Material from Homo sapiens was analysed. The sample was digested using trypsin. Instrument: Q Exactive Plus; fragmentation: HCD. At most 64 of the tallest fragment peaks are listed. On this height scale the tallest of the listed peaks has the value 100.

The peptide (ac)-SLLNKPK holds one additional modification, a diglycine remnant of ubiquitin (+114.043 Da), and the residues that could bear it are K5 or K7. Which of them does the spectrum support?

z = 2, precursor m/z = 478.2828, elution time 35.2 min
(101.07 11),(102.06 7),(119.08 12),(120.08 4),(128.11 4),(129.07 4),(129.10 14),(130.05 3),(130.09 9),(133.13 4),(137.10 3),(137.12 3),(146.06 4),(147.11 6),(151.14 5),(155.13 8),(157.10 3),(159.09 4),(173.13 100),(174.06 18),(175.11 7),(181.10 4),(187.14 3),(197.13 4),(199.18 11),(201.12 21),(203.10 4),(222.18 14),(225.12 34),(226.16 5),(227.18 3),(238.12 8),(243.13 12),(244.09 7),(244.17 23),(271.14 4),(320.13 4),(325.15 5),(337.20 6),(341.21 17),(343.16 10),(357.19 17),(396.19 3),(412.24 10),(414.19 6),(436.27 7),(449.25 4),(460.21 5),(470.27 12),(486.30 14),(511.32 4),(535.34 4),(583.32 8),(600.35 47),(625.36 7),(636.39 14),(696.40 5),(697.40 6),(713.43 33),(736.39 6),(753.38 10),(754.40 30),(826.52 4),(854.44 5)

It sits on K5: (ac)-SLLNK(gg)PK. The ion evidence from y1 at 147.11 and y2 at 244.17 matches a modified K5 and not a modification on K7.

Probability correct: 99%
Marked peaks: 600.35 y4 | 225.12 b2-18 | 713.43 y5 | 244.17 y2 | 129.10 y1-18 | 486.30 y3 | 470.27 LNK(gg) internal | 243.13 b2 | 130.09 y1-17 | 583.32 y4-17 | 102.06 a1 | 147.11 y1 | 696.40 y5-17 | 226.16 y2-18 | 826.52 y6 | 130.05 b1